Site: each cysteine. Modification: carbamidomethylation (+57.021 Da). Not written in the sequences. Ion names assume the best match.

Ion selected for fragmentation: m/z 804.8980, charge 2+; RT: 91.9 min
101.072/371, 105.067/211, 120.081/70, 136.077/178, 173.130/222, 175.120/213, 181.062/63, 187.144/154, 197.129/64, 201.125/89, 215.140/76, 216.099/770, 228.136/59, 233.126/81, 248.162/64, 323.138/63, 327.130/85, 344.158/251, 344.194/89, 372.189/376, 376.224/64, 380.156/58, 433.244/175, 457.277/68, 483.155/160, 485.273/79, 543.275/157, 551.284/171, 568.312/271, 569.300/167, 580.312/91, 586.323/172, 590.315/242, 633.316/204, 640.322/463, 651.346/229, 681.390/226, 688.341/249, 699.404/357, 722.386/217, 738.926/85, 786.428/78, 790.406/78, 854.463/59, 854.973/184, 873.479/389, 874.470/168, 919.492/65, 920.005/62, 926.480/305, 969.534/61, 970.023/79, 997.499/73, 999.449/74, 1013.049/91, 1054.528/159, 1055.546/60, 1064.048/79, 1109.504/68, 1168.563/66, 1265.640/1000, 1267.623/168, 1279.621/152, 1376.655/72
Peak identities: {"y2": 248.162, "y3": 376.224, "y4": 433.244, "y5": 580.312, "y6": 651.346, "y7": 722.386, "y9": 926.480, "y10": 997.499, "y11": 1054.528, "y12": 1168.563, "y13": 1265.640, "y13++": 633.316, "b2": 216.099, "b3": 344.158, "y14-NH3": 1376.655, "y14-H2O++": 688.341, "b3-NH3": 327.130, "immonium Q": 101.072, "immonium F": 120.081}
Candidate peptides:
1. SQQPNGAGFAAFGQTK, probability 99%
Modified residues: none | Formula: C70H105N21O23 | Calculated mass: 1607.7692 Da | Explained intensity: 41% | Bond coverage: 12 of 15 | Protein: Arf-GAP domain and FG repeat-containing protein 1 (AGFG1, P52594) | Residues: 508-523 | Observed mass: 1607.781 Da | Stretches of unproven order: S1-Q2, G8-F9, T15-K16

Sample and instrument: The biological material was derived from Homo sapiens. Experimental condition: method: Q Exactive, LC-MS/MS. Note that fragmentation was by HCD.